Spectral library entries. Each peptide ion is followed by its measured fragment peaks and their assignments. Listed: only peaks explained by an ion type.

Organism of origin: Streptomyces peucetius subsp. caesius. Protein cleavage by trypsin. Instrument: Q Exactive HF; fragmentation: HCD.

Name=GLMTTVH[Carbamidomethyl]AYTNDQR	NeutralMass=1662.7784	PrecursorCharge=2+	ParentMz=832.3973
m/z;I(rel);annotation
1361.616;28;b_12
1261.598;10;y_10
1160.542;8;y_9
1061.475;24;y_8
1031.499;5;b_9
1003.497;4;a_9
867.399;15;y_7
823.392;10;precursor-H2O²⁺
797.388;10;b_7
796.358;11;y_6
747.346;8;y_12²⁺
681.822;8;y_11²⁺
633.290;3;y_5
631.298;5;y_10²⁺
580.771;10;y_9²⁺
486.234;5;b_5-H2O
303.178;100;y_2
286.151;10;y_2-NH3
285.166;5;y_2-H2O
233.094;3;int MT
175.119;19;y_1
171.113;6;b_2
158.092;4;y_1-NH3
157.108;4;y_1-H2O
143.118;8;a_2
$$$$
Confidence: 90%

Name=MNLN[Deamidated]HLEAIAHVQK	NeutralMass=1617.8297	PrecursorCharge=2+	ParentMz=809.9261
m/z;I(rel);annotation
1245.600;26;b_11
1145.637;26;y_10
1108.547;88;b_10
1037.512;42;b_9
1008.596;39;y_9
924.430;50;b_8
895.503;44;y_8
853.387;35;b_7
766.452;31;y_7
724.344;41;b_6
611.261;32;b_5
583.265;36;a_5
582.334;31;y_5
573.324;30;y_10²⁺
511.300;37;y_4
374.240;54;y_3
275.172;52;y_2
258.144;100;y_2-NH3
257.161;64;y_2-H2O
251.151;32;int HL
246.091;74;b_2
237.136;38;int HV
228.134;49;int NL
147.113;40;y_1
129.103;97;y_1-H2O
$$$$
Confidence: 95%